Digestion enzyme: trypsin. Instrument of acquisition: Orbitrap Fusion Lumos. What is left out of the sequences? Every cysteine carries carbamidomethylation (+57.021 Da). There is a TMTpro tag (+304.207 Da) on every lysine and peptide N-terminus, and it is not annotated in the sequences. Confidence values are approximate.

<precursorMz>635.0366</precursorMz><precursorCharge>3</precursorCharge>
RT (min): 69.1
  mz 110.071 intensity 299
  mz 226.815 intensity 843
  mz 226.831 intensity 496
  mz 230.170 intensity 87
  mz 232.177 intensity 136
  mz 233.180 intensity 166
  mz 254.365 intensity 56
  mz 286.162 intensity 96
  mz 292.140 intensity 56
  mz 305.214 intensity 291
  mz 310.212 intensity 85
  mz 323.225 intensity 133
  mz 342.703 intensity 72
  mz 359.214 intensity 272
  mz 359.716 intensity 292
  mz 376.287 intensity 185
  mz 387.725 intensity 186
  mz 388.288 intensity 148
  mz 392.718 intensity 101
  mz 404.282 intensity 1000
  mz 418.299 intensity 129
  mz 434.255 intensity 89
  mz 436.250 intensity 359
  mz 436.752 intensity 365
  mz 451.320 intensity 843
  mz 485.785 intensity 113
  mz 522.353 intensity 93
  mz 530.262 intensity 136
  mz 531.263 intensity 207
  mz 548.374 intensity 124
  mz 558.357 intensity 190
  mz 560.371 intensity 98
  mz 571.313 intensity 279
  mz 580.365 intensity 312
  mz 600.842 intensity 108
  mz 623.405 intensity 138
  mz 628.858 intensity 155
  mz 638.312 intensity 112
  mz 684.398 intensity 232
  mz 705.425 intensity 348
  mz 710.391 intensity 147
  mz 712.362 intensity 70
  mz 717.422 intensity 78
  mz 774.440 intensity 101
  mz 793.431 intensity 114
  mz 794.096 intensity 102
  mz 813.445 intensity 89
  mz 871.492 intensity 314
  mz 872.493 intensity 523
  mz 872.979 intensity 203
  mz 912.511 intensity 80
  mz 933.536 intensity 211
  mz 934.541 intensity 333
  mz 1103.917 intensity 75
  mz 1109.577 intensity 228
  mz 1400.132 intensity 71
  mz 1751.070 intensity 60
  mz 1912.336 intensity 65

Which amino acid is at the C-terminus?
It is lysine (K).

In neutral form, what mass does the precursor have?
By the relation M = (m/z − 1.00728) × 3, M is 1902.088 Da.

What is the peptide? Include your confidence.
VPGFIDVPGHEK
Estimated probability: 99%

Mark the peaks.
110.071 = imm(H); 292.140 = internal PGH; 305.214 = intact tag; 359.214 = y3(2+); 376.287 = a1; 387.725 = y4(2+); 404.282 = b1; 436.250 = y5(2+); 436.752 = y5(2+) isotope; 451.320 = y1; 485.785 = y6(2+); 530.262 = internal PGFID; 558.357 = b3; 580.365 = y2; 705.425 = b4; 717.422 = y3; 774.440 = y4; 871.492 = y5; 933.536 = b6